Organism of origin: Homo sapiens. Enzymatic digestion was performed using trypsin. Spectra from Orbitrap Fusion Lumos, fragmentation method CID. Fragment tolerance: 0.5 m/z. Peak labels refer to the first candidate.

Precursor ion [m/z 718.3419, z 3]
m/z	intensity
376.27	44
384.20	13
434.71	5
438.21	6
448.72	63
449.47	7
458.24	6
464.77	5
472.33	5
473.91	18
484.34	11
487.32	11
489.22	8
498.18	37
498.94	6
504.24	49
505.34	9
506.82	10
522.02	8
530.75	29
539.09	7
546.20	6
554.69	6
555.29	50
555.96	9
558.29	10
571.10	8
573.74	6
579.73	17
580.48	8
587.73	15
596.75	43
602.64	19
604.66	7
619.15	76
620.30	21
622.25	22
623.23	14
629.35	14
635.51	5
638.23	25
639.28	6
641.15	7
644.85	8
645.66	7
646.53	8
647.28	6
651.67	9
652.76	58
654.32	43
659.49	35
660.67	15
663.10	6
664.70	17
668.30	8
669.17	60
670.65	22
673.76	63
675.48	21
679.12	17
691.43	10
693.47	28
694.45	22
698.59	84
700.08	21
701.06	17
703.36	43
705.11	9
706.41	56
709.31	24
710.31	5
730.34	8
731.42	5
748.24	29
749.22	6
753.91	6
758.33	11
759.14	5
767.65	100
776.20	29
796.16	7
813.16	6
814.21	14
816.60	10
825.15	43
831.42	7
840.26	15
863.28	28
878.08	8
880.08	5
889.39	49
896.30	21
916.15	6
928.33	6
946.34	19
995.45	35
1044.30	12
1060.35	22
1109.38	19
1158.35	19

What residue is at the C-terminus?
Lysine, written K.

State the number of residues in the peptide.
Number of residues: 14.

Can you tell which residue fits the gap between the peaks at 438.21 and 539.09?
That is a gap of 100.88, so it matches threonine (T) (residue mass 101.05).

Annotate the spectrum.
y1 376.27
y2 504.24
y3 619.15
y4 748.24
y5 863.28
y6 1044.30
y7 1158.35
y7^2+ 579.73
y8^2+ 629.35
y10^2+ 758.33
b2 438.21
b3 539.09
b4 638.23
b5^2+ 384.20
b6 896.30
b6^2+ 448.72
b7 995.45
b7^2+ 498.18
b8 1109.38
b8^2+ 555.29
b10^2+ 703.36
b11^2+ 767.65
b12^2+ 825.15
b13^2+ 889.39
y4-H2O 730.34
y6-H3PO4 946.34
y7-H3PO4^2+ 530.75
y9-H3PO4^2+ 644.85
y10-H3PO4^2+ 709.31
b9-H3PO4^2+ 596.75
b10-H3PO4^2+ 654.32
b12-H3PO4^2+ 776.20
b13-H3PO4^2+ 840.26
y2 13C 505.34
y3 13C 620.30
b4 13C 639.28
y4 13C 749.22

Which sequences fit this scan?
(+229.16)-AHTVEEVNT(+79.97)DEDQK(+229.16), probability 99%

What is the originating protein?
TIMELESS-interacting protein (TIPIN, Q9BVW5), residues 236 to 249.

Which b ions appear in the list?
b2, b3, b4, b5, b6, b7, b8, b10, b11, b12 and b13.